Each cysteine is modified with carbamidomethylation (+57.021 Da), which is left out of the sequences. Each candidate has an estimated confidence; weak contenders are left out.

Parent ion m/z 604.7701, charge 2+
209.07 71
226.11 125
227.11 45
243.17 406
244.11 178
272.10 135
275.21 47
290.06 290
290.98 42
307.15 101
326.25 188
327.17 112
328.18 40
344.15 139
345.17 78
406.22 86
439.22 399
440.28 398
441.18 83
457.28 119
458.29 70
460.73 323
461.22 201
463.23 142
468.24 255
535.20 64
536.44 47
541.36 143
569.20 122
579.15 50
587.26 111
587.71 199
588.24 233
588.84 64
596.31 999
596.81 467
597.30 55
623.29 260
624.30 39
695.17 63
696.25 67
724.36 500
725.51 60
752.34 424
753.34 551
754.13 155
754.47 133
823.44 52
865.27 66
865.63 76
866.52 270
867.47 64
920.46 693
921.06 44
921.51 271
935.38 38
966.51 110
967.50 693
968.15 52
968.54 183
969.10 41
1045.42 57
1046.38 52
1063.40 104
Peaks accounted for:
275.21: y2+
406.22: y3+
535.20: y4+
695.17: y5+
752.34: y6+
865.27: y7+
966.51: y8+
243.17: b2+
344.15: b3+
457.28: b4+
226.11: b2-NH3+
326.25: b3-H2O+
439.22: b4-H2O+
1045.42: b9-NH3+
Sequence: NQTIGCEMQK
Probability correct: 99%
Matched intensity: 20% | Bond coverage: 7 of 9 | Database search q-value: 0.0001 | Source protein: Proteasome subunit beta (AB1Y20_004727, A0AB34IX47) | Location: 29-38 | Species: Prymnesium parvum | Precursor neutral mass: 1207.526 Da | Order not fixed by the main ion series: N1-Q2, Q9-K10

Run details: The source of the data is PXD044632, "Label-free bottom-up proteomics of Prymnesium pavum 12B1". The sample material stems from Prymnesium parvum. Recorded for this sample: strain: 12B1; material: lyophilized cell pellet; extract: tryptic peptides (urea/SDS lysate). Proteins were subjected to digestion with trypsin. Fragmentation was carried out by CID, with Orbitrap Fusion as the instrument. Low-resolution MS/MS; allow 0.5 m/z on fragment masses.